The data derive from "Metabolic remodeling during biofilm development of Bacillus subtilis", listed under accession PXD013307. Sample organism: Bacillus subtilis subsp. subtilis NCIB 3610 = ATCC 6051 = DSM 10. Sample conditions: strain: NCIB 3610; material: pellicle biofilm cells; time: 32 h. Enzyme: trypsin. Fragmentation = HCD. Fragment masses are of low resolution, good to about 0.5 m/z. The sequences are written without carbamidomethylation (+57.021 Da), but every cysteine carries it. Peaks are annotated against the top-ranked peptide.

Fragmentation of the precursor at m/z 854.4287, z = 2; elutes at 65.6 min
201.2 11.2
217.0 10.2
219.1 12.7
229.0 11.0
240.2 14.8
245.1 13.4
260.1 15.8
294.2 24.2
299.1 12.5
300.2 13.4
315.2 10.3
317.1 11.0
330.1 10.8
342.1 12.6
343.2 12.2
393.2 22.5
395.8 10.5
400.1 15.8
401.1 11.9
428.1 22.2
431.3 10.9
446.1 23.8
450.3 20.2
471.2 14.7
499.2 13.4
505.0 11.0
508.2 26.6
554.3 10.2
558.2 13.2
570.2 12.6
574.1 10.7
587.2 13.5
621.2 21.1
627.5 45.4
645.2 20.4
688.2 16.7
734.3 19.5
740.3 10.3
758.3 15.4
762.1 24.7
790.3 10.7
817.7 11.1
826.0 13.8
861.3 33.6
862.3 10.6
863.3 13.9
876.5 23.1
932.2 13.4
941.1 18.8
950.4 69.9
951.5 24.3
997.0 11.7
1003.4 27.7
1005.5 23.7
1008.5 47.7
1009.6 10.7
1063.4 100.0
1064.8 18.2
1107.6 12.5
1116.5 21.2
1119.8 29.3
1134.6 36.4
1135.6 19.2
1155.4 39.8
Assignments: y2+ +FK 294.2, y3+ +V 393.2, y4+ +D 508.2, y5+ +L 621.2, y6+ +L 734.3, y7+ +E 863.3, y8+ +S 950.4, y9+ +I 1063.4, y10+ +A 1134.6, b3+ +SGD 260.1, b4+ +G 317.1, b5+ +E 446.1, b6+ +Q 574.1, b7+ +A 645.2, b8+ +I 758.3, y10-H2O+ 1116.5, b4-H2O+ 299.1, b5-H2O+ 428.1, b8-H2O+ 740.3, y8+ isotope 951.5, y10+ isotope 1135.6
What it could be:
- SGDGEQAISELLDVFK, high, 99%
Molecular formula: C74H118N18O28
Calculated mass: 1706.8363 Da
Explained intensity: 42%
Cleavages seen: 12 of 15
Protein match: Copper-sensing transcriptional repressor CsoR (csoR, O32222)
Neutral mass: 1706.843 Da